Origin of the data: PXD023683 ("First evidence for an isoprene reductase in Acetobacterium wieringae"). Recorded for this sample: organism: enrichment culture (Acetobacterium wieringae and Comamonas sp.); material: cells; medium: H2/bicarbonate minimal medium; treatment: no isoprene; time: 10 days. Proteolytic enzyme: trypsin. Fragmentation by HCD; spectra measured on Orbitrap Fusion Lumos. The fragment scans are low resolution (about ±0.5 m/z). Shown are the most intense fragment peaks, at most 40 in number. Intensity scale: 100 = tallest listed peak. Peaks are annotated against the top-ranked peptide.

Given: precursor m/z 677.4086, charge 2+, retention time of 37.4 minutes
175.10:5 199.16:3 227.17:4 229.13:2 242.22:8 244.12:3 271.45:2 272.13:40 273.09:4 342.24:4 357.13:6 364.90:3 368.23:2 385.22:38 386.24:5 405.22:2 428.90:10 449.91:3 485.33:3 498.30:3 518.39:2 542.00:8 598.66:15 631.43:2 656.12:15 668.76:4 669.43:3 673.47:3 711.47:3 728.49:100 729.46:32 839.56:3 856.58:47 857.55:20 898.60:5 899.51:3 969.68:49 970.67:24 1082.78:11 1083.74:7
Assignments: 175.10 is y1, 405.22 is y3, 518.39 is y4, 631.43 is y5, 728.49 is y6, 364.90 is y6²⁺, 856.58 is y7, 428.90 is y7²⁺, 969.68 is y8, 485.33 is y8²⁺, 1082.78 is y9, 542.00 is y9²⁺, 598.66 is y10²⁺, 272.13 is b2, 385.22 is b3, 498.30 is b4, 711.47 is y6-NH3, 839.56 is y7-NH3, 368.23 is b3-NH3, 244.12 is a2, 357.13 is a3, 386.24 is b3+i, 729.46 is y6+i, 857.55 is y7+i, 970.67 is y8+i, 1083.74 is y9+i
Interpretation: [Carbamyl]-DIIIKPIITER (80%); alternatively something unlisted (20%)
Observed mass: 1352.803 Da